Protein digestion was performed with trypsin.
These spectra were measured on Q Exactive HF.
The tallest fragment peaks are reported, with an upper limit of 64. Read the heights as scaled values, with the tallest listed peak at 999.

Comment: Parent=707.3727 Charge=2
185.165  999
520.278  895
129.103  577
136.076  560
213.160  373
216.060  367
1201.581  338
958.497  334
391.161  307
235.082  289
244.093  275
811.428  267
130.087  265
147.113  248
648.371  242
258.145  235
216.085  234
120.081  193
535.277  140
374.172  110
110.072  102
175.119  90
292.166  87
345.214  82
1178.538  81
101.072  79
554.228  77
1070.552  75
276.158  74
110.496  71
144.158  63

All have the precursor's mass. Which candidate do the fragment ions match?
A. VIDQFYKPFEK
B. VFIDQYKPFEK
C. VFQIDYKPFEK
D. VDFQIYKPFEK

A fits best. b and y ions matched: 8 for A, 5 for B, 5 for C and 5 for D.

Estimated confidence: near certain, 99%
Fragment assignments: 147.113 -> y1, 276.158 -> y2, 520.278 -> y4, 648.371 -> y5, 811.428 -> y6, 958.497 -> y7, 1201.581 -> y9, 213.160 -> b2, 129.103 -> y1-H2O, 130.087 -> y1-NH3, 258.145 -> y2-H2O, 535.277 -> y8-NH3^2+, 185.165 -> a2, 244.093 -> internal DQ, 292.166 -> internal YK, 374.172 -> internal PFE, 391.161 -> internal DQF, 554.228 -> internal DQFY, 101.072 -> immonium Q, 120.081 -> immonium F, 136.076 -> immonium Y